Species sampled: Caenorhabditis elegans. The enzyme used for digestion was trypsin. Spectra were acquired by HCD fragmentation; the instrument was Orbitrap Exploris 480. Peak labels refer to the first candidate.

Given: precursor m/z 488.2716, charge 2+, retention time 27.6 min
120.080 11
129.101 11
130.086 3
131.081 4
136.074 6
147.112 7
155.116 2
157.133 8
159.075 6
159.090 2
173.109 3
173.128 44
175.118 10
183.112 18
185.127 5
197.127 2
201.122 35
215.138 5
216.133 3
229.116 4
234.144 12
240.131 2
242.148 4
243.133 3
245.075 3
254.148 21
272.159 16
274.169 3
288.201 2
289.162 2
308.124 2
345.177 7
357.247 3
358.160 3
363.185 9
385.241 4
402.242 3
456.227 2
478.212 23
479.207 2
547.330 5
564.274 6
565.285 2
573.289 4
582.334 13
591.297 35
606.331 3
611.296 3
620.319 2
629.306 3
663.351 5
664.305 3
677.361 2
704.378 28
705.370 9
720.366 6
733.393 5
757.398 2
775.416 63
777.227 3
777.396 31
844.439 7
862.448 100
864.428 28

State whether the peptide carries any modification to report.
No, nothing to report.

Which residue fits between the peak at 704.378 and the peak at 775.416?
The gap amounts to 71.038; the matching residue is alanine (A) at residue mass 71.037.

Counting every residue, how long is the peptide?
It contains 9 residues.

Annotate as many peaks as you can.
y1-H2O (129.101), y1-NH3 (130.086), internal SA-CO (131.081), y1 (147.112), internal AL-CO (157.133), internal SA (159.075), a2 (173.128), b2-H2O (183.112), internal AL (185.127), b2 (201.122), y2-H2O (216.133), internal LD (229.116), y2 (234.144), internal DE (245.075), b3-H2O (254.148), b3 (272.159), y3-H2O (345.177), a4 (357.247), internal LDE (358.160), y3 (363.185), b4 (385.241), y4 (478.212), y5-H2O (573.289), y5 (591.297), y6 (704.378), y7-H2O (757.398), y7 (775.416), y8-H2O (844.439), y8 (862.448)

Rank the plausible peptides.
ISALLDESK 0.99

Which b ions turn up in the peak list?
b2, b3 and b4.

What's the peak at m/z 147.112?
m/z 147.112 is y1: the last residue (K), charge 1+.